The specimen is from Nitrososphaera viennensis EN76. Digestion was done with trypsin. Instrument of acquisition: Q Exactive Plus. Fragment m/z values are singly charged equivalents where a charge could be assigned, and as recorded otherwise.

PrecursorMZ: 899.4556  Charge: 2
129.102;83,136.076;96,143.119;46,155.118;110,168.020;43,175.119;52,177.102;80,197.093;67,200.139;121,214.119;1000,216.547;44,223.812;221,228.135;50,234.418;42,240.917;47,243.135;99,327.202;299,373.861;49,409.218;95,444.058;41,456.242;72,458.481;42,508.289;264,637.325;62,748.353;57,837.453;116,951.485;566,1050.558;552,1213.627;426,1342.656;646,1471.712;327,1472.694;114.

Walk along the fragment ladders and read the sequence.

Neutral mass 1796.897 Da (precursor m/z 899.4556, 2+).

Reading the y ions from the C-terminus, with water plus a proton (19.018) as the start:
y1 175.119: +156.101 = R
y3 409.218: +234.099 = a gap that could be A + Y, or F + S, or H + P
y4 508.289: +99.071 = V
y5 637.325: +129.036 = E
y7 837.453: +200.128 = a gap that could be L/I + S, or T + V
y8 951.485: +114.032 = N
y9 1050.558: +99.073 = V
y10 1213.627: +163.069 = Y
y11 1342.656: +129.029 = E
y12 1471.712: +129.056 = E
From the final y ion to the whole peptide (MH+): 326.19 = a gap, left open

The b ladder begins at 1.007 (a proton) and is read from the N-terminus:
b2 214.119: +213.112 = a gap that could be G + R, or N + V
b3 327.202: +113.083 = L/I
b4 456.242: +129.040 = E
b6 748.353: +292.111 = a gap that could be E + Y

That gives (213.112 Da)LEEYVN(200.128 Da)EV(234.099 Da)R; these steps do not settle the rest. Read L as L or I.

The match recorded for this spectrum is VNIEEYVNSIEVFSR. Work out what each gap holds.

VN accounts for the 213.112 gap (calc. 213.111).
SI accounts for the 200.128 gap (calc. 200.116).
FS accounts for the 234.099 gap (calc. 234.100).
Peptide mass: 1796.894 Da (calculated).

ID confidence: 99%
Assignments:
* 214.119 = b2
* 1342.656 = y11
* 951.485 = y8
* 1050.558 = y9
* 1213.627 = y10
* 1471.712 = y12
* 327.202 = b3
* 508.289 = y4
* 200.139 = internal-NI-28
* 837.453 = y7
* 243.135 = internal-IE
* 136.076 = Y immonium
* 409.218 = y3
* 456.242 = b4
* 197.093 = b2-17
* 637.325 = y5
* 748.353 = b6
* 175.119 = y1
* 228.135 = internal-NI